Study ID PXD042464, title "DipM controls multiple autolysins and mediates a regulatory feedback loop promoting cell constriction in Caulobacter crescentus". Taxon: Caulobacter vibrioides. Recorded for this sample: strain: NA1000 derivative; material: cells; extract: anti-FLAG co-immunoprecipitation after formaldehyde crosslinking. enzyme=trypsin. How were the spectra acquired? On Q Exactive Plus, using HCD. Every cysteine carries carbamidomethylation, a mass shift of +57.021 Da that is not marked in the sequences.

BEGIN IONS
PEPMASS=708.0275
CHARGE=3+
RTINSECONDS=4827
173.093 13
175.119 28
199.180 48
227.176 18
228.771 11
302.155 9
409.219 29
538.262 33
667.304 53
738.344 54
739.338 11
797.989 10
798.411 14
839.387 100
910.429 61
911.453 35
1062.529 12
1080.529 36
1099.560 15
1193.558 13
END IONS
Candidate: LLGEWAAGLMGLATAEEYAR - secure
Precursor error: +2.0 ppm
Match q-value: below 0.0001
From protein: DUF1476 domain-containing protein (CCNA_02575, A0A0H3CAW0)
Location: 32-51
Order not shown by the fragments: G3-G8, L9-M10, Y18-A19
Assigned peaks: int AT at 173.093, y1 at 175.119, a2 at 199.180, b2 at 227.176, int GLM at 302.155, y3 at 409.219, y4 at 538.262, y5 at 667.304, y6 at 738.344, b8 at 798.411, y7 at 839.387, y8 at 910.429, y10-18 at 1062.529, y10 at 1080.529, b11 at 1099.560, y11-18 at 1193.558